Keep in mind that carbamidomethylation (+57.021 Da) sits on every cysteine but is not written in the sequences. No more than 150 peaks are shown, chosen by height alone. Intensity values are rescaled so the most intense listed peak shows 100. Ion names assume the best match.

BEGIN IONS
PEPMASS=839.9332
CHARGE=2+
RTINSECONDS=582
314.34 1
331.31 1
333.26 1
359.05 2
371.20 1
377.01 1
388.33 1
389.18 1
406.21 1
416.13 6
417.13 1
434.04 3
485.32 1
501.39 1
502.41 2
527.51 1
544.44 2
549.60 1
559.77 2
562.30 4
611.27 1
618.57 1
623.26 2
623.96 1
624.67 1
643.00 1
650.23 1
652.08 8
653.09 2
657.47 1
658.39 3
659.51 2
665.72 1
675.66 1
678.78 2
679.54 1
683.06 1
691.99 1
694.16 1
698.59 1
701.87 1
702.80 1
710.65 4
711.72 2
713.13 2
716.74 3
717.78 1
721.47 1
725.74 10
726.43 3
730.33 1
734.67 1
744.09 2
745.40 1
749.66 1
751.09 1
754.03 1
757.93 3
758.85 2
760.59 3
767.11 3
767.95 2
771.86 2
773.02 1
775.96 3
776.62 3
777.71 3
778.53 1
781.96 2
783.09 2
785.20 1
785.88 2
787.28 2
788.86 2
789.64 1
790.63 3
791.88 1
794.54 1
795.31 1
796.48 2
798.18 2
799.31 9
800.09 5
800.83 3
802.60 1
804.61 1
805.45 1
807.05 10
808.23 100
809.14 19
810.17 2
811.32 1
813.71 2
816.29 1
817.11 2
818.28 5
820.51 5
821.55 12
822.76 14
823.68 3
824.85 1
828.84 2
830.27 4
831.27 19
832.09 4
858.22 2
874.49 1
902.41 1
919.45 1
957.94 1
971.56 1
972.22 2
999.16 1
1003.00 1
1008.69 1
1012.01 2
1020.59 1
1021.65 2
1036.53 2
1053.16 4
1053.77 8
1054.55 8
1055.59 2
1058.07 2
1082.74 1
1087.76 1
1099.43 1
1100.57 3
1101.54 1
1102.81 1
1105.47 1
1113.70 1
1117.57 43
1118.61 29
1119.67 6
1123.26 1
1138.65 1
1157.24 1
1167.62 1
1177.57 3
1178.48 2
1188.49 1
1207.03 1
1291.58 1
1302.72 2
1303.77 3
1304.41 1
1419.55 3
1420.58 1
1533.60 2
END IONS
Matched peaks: 1117.57 y10 | 1118.61 y10 13C | 831.27 prec-H2O 2+ | 725.74 y13 2+ | 652.08 y12 2+ | 416.13 b5-H2O | 562.30 b6 | 658.39 y6 | 434.04 b5 | 1177.57 b12 | 775.96 y14 2+ | 760.59 b8 | 1100.57 y10-NH3 | 1419.55 b14 | 1021.65 b10 | 623.26 y11 2+ | 359.05 b4-H2O | 1178.48 b12 13C | 659.51 y6 13C | 1101.54 y10-NH3 13C | 417.13 b5-H2O 13C | 1420.58 b14 13C
Proposed peptides: {"GATFGKPTNM[+15.9949]GVNQLK": "high"}
Chemical formula: C72H119N21O23S; Calculated monoisotopic mass: 1677.8508 Da; From protein: Ribosomal protein L15 (LEL_06532, A0A162KLU5); Protein positions: 78-93

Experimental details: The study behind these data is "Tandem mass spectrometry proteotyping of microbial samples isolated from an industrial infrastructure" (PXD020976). Protease for the digest: trypsin. Data acquired on LTQ Orbitrap. Expect fragment mass errors of up to 0.5 m/z.